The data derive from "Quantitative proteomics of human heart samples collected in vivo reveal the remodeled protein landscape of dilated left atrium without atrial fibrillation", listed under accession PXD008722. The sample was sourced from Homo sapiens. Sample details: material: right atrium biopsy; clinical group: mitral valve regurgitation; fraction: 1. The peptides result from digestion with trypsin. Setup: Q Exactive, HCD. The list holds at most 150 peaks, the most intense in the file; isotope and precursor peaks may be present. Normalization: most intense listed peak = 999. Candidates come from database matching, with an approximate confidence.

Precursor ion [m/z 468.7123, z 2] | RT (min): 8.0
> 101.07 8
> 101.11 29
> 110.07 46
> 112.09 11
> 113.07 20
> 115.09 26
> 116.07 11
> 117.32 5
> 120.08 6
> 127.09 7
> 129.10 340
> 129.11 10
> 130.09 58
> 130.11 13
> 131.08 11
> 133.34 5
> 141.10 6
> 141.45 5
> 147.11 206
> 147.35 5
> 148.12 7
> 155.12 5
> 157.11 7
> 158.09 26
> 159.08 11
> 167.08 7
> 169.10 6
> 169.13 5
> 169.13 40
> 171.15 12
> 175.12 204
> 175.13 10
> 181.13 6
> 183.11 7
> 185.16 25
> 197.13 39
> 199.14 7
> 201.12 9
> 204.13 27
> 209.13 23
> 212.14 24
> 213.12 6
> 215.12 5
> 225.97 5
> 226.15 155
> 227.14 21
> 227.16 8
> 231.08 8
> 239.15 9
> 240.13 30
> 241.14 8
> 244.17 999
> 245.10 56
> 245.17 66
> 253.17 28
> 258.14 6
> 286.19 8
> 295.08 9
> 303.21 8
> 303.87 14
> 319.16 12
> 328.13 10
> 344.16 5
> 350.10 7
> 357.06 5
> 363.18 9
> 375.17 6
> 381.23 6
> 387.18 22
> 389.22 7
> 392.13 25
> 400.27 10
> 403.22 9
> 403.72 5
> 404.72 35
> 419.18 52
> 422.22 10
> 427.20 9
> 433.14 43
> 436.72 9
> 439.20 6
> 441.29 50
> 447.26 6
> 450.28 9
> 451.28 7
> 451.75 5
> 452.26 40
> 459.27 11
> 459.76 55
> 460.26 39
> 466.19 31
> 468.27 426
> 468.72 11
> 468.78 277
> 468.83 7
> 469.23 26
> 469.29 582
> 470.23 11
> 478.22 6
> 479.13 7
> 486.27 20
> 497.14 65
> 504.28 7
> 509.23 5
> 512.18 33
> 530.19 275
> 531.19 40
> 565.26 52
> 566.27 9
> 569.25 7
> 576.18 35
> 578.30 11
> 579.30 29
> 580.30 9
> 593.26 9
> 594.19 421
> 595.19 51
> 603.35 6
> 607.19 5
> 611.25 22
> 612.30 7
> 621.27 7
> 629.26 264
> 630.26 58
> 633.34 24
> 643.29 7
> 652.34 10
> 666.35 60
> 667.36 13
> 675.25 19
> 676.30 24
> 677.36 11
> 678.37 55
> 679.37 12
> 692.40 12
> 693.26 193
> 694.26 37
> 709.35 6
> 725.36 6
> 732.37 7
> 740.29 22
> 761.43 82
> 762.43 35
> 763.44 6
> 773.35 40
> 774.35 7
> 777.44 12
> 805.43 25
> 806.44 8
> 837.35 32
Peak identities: 147.11 -> y1 +K; 244.17 -> y2 +P; 593.26 -> y5 +M(+15.99)SD; 740.29 -> y6 +M(+15.99); 837.35 -> y7 +P; 419.18 -> y7(2+); 197.13 -> b2 +VP; 344.16 -> b3 +M(+15.99); 693.26 -> b6 +M(+15.99)SD; 129.10 -> y1-H2O; 130.09 -> y1-NH3; 226.15 -> y2-H2O; 227.14 -> y2-NH3; 676.30 -> y6-CH4SO; 773.35 -> y7-CH4SO; 387.18 -> y7-CH4SO(2+); 427.20 -> b4-CH4SO; 629.26 -> b6-CH4SO; 675.25 -> b6-H2O; 169.13 -> a2; 350.10 -> int(M(+15.99)SD); 392.13 -> int(PM(+15.99)M(+15.99)); 497.14 -> int(M(+15.99)M(+15.99)SD); 594.19 -> int(PM(+15.99)M(+15.99)SD); 101.11 -> immonium K; 130.11 -> y1-H2O M+1; 148.12 -> y1 M+1; 227.16 -> y2-H2O M+1; 245.17 -> y2 M+1; 595.19 -> int(PM(+15.99)M(+15.99)SD) M+1; 630.26 -> b6-CH4SO M+1; 694.26 -> b6 M+1; 774.35 -> y7-CH4SO M+1
Peptide matches:
  VPM(+15.99)M(+15.99)SDPK: 99%
Mods: oxidation on M3 and oxidation on M4
Formula: C38H65N9O14S2
Precursor mass error: +0.9 ppm
Explained intensity: 48%
Organism: Homo sapiens
Observed mass: 935.410 Da
Order not shown by the fragments: M4-D6
Looks chimeric with: GTVVMKDGK [z=2] - 159.08 -> b2; 204.13 -> y2; 258.14 -> b3; 319.16 -> y3; 447.26 -> y4; 578.30 -> y5; 677.36 -> y6